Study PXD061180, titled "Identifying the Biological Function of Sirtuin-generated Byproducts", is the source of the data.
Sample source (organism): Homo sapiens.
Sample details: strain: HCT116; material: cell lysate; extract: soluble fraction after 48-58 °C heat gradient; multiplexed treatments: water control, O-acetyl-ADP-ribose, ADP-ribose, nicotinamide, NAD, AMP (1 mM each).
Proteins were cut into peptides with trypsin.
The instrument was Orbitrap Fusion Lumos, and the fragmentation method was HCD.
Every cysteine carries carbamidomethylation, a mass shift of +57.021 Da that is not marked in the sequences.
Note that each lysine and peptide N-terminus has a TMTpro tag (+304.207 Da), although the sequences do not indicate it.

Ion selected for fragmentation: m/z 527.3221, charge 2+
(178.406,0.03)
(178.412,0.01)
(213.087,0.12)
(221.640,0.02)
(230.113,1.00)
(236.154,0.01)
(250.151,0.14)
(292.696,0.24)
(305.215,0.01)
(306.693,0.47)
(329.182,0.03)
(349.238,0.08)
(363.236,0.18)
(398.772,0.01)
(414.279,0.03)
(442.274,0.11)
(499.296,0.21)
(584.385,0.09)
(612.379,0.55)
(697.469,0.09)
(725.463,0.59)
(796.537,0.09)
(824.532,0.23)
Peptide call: HGLLVPN - 95%
Molecular formula: C42[13C]7H81N11[15N]2O12 | Calculated monoisotopic mass: 1052.6303 Da | Backbone bonds with an ion: 5 of 6 | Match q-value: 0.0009 | Protein match: Eukaryotic translation initiation factor 6 (EIF6, P56537) | Protein positions: 68-74 | Termini: one end was not made by the enzyme | Order taken from the database: P6-N7
Fragment annotation:
213.087	y2-NH3
230.113	y2
305.215	tag ion
329.182	y3
363.236	b4++
414.279	a1
442.274	b1
499.296	b2
584.385	a3
612.379	b3
697.469	a4
725.463	b4
796.537	a5
824.532	b5